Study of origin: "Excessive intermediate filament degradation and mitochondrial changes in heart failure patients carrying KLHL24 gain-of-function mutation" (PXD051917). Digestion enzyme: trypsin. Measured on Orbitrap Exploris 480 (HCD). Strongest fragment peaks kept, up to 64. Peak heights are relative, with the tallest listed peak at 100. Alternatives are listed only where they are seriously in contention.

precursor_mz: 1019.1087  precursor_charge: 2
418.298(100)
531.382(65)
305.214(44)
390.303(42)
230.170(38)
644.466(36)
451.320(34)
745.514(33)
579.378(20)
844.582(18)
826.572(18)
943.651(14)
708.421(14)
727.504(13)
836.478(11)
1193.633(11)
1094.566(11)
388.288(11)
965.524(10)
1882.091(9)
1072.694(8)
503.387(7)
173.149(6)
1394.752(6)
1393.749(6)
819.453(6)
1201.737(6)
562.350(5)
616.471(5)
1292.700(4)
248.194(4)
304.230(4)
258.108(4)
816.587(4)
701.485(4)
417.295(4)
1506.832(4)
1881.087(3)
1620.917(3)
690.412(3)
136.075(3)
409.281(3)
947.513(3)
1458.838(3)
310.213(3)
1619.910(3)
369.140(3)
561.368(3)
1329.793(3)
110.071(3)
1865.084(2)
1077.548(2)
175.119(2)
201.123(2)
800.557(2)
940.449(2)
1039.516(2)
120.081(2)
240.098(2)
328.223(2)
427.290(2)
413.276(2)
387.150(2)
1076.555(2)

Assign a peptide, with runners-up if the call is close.
(tmtpro)-IIITVVEEQEQK(tmtpro)
Confidence in the match: secure, 99%

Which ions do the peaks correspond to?
201.123 int. TV
240.098 int. EQ-H2O
258.108 int. EQ
305.214 cleaved tag
310.213 int. IIT-H2O
328.223 int. IIT
369.140 int. EEQ-H2O
387.150 int. EEQ
390.303 a_1
413.276 int. ITVV
418.298 b_1
427.290 int. IITV
451.320 y_1
503.387 a_2
531.382 b_2
561.368 y_2-H2O
562.350 y_2-NH3
579.378 y_2
616.471 a_3
644.466 b_3
690.412 y_3-H2O
708.421 y_3
727.504 b_4-H2O
745.514 b_4
816.587 a_5
819.453 y_4-NH3
826.572 b_5-H2O
836.478 y_4
844.582 b_5
943.651 b_6
947.513 y_5-H2O
965.524 y_5
1072.694 b_7
1076.555 y_6-H2O
1094.566 y_6
1193.633 y_7
1201.737 b_8
1292.700 y_8
1329.793 b_9
1393.749 y_9
1394.752 y_9 isotope
1458.838 b_10
1506.832 y_10
1619.910 y_11
1620.917 y_11 isotope

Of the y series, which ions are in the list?
y1, y2, y3, y4, y5, y6, y7, y8, y9, y10 and y11.

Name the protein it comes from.
Plectin (PLEC, Q15149), residues 3095 to 3106.

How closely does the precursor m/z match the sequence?
The computed m/z is 1019.1080; the error is therefore +0.7 ppm.

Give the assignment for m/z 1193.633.
The peak at m/z 1193.633 is y_7: the last 7 residues (VEEQEQK), charge 1+.